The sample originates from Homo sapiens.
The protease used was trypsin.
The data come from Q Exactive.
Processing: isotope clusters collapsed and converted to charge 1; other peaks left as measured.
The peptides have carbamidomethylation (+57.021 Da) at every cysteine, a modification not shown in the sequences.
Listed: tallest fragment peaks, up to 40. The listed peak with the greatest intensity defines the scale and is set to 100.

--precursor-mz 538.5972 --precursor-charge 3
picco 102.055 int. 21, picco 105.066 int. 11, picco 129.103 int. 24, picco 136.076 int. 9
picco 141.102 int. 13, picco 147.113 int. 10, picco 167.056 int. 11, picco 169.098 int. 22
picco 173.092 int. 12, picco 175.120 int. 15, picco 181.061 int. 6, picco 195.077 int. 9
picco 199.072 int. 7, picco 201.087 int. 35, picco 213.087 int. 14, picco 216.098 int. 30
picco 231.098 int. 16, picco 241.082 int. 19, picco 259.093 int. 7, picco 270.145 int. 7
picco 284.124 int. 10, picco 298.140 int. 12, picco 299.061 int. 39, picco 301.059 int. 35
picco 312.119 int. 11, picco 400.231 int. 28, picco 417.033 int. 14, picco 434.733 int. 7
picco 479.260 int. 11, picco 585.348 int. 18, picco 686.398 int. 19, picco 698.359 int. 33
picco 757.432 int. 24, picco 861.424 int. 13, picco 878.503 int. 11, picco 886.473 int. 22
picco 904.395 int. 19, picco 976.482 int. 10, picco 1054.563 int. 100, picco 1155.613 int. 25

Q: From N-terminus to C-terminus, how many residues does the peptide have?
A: The peptide is 15 residues long.

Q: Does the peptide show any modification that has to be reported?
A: Negative.

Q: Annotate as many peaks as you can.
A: 175.120 is y1+ +R; 400.231 is y3+ +PQ; 585.348 is y5+ +GK; 686.398 is y6+ +T; 757.432 is y7+ +A; 886.473 is y8+ +E; 479.260 is y9++ +A; 1054.563 is y10+ +P; 1155.613 is y11+ +T; 259.093 is b2+ +EE; 434.733 is y8-H2O++; 241.082 is b2-H2O+; 312.119 is b3-H2O+; 102.055 is a1+; 231.098 is a2+; 141.102 is internal PA-CO; 169.098 is internal PA; 173.092 is internal AT; 201.087 is internal EA; 270.145 is internal TPA; 298.140 is internal PAE

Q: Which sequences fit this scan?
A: EEAETPAEATGKPQR [firm]